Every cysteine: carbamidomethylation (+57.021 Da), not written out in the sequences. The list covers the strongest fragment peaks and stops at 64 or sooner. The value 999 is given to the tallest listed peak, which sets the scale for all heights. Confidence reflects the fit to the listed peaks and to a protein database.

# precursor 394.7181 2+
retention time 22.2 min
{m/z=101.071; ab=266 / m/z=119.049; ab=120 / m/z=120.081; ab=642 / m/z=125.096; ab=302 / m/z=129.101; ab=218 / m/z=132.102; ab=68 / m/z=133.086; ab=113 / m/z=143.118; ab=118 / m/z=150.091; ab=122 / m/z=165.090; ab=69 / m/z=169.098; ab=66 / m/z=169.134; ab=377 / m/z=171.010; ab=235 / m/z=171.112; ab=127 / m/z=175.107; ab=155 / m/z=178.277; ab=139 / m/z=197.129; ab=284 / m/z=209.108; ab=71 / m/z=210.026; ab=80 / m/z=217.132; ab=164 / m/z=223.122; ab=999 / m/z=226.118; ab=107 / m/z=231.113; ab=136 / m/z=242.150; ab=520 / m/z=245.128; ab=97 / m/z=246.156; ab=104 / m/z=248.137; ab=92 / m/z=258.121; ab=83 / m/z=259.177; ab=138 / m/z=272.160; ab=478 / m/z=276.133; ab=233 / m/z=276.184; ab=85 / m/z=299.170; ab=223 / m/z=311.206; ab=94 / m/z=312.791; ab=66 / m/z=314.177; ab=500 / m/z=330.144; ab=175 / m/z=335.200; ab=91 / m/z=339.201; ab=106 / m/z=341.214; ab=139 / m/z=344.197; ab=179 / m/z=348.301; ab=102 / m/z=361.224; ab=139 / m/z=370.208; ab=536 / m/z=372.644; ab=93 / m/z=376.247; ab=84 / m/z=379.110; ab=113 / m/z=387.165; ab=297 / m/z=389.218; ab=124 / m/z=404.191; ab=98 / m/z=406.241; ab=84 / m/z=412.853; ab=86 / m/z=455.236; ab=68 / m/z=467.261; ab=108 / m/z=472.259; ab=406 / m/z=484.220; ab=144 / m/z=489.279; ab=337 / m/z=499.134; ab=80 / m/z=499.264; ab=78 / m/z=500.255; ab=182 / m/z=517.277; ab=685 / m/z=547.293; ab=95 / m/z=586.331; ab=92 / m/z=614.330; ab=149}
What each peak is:
517.28: b5
120.08: imm F
370.21: b4
242.15: b3
272.16: y3
472.26: int(QFPV)
489.28: a5
101.07: a2
299.17: int(GLQ)
500.26: b5-NH3
344.20: int(FPV)
175.11: y2
614.33: b6
389.22: int(LQF)
547.29: y5
586.33: a6
499.26: b5-H2O
Hits: {"AGLQFPVG": "highly likely, 90%"}
PTMs: none | Molecular formula: C37H57N9O10 | Monoisotopic mass: 787.4228 Da | Cleavages seen: 4 of 7 | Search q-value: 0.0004 | Neutral mass: 787.422 Da | Cleavage: one end was not made by the enzyme

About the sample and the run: Organism of origin: Homo sapiens. Recorded for this sample: material: sperm; extract: acid-extracted protamines, gel bands of protamine 1 and 2. Protease for the digest: trypsin. Instrument | Orbitrap Fusion Lumos.